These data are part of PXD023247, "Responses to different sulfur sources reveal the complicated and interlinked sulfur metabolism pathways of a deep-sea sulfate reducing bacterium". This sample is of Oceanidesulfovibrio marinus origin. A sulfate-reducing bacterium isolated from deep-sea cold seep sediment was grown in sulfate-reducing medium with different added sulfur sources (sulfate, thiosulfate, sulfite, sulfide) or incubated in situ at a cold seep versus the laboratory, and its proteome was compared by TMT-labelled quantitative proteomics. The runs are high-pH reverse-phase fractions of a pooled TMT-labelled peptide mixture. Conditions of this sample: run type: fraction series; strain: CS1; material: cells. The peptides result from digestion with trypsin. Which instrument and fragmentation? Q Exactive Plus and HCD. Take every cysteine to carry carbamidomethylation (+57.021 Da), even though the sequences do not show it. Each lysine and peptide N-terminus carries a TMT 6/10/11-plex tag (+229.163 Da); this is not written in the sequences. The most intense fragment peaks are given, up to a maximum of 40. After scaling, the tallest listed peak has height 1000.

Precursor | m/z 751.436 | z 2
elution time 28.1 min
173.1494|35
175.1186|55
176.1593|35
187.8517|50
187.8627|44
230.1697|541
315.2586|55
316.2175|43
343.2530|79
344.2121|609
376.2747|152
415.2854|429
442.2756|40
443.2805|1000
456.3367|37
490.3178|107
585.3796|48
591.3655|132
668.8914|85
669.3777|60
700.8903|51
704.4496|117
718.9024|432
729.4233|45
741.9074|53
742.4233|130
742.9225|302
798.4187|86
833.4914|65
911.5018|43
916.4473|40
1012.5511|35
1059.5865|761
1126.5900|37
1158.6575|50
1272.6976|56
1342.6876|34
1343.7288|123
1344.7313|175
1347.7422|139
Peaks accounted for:
* 376.2747 = y1
* 490.3178 = y2
* 591.3655 = y3
* 704.4496 = y4
* 833.4914 = y5
* 1059.5865 = y7
* 1158.6575 = y8
* 344.2121 = b1
* 443.2805 = b2
* 669.3777 = b4
* 798.4187 = b5
* 911.5018 = b6
* 1012.5511 = b7
* 1126.5900 = b8
* 316.2175 = a1
* 415.2854 = a2
* 742.4233 = parent-H2O++
* 742.9225 = parent-NH3++
* 230.1697 = tag ion
Match: NVPEELTNK 99%
Mods: only the fixed ones; Molecular formula: C60[13C]8H114N14[15N]2O21; Bonds covered: 7 of 8; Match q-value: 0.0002